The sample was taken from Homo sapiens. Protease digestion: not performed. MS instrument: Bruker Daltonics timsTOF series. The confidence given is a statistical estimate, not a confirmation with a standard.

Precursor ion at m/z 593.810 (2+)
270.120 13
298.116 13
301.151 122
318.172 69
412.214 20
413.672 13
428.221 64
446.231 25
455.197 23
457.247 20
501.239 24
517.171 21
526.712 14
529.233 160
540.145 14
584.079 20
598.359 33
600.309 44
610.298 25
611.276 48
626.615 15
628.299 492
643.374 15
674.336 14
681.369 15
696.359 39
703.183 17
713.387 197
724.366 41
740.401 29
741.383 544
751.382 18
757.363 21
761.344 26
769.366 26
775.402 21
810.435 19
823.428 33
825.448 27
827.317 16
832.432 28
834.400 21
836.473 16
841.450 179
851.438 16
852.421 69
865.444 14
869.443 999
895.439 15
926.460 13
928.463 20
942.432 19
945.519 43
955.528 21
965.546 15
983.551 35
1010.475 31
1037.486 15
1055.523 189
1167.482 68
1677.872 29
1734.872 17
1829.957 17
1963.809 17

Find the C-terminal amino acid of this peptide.
L/I, leucine or isoleucine.

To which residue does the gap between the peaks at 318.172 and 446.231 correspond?
They sit 128.059 apart, and that matches glutamine (Q) (residue mass 128.059).

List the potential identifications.
QRDEVIQWL [99%]

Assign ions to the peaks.
b7 = 869.443 | b6 = 741.383 | b5 = 628.299 | a6 = 713.387 | b8 = 1055.523 | a7 = 841.450 | b4 = 529.233 | b7-NH3 = 852.421 | y2 = 318.172 | y3-H2O = 428.221 | b5-NH3 = 611.276 | a5 = 600.309 | b6-NH3 = 724.366 | y3 = 446.231 | b5-H2O = 610.298 | a4 = 501.239 | b7-H2O = 851.438

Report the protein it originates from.
Cyclin-I (CCNI, Q14094), residues 44 to 52.

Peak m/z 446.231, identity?
Peak at m/z 446.231, assigned y3: the last 3 residues (QWL), charge 1+.